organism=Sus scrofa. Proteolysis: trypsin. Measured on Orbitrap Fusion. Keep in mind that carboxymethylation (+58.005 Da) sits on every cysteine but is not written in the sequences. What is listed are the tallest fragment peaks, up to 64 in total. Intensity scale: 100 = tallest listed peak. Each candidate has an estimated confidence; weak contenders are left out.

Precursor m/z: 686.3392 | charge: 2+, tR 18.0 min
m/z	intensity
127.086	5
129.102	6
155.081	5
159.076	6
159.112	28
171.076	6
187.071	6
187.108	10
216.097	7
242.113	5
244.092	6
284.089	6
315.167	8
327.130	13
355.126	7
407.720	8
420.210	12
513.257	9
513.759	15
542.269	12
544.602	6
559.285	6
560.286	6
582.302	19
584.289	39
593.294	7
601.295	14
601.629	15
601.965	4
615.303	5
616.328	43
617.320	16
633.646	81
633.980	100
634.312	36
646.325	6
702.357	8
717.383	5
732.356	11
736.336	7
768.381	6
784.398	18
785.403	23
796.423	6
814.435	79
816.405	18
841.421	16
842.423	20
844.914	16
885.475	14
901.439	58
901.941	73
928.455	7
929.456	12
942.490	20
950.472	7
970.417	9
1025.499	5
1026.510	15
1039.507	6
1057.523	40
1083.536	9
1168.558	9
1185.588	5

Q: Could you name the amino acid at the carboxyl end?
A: Lysine, symbol K.

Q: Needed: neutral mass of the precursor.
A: M = (m/z − 1.00728) × 2 = 1370.664 Da.

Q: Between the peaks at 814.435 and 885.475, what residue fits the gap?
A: Subtraction gives 71.040, which matches the residue mass of alanine (A) (71.037).

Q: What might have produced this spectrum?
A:
1. SVQN(+0.98)GAPTPVSGEK: 0.99

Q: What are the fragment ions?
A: 420.21 = y4; 616.33 = y6 +PV; 717.38 = y7 +T; 814.44 = y8 +P; 407.72 = y8 2+; 885.48 = y9 +A; 942.49 = y10 +G; 1057.52 = y11 +N(+0.98); 1185.59 = y12 +Q; 593.29 = y12 2+; 187.11 = b2 +SV; 315.17 = b3 +Q; 1039.51 = b11; 129.10 = y1-H2O; 796.42 = y8-H2O; 1168.56 = y12-NH3; 584.29 = y12-H2O 2+; 634.31 = y13-NH3 2+; 159.11 = a2; 244.09 = int N(+0.98)GA

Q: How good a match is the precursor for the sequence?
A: The calculated m/z equals 686.3412; accordingly, the error equals -2.9 ppm.

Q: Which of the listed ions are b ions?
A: b2, b3 and b11.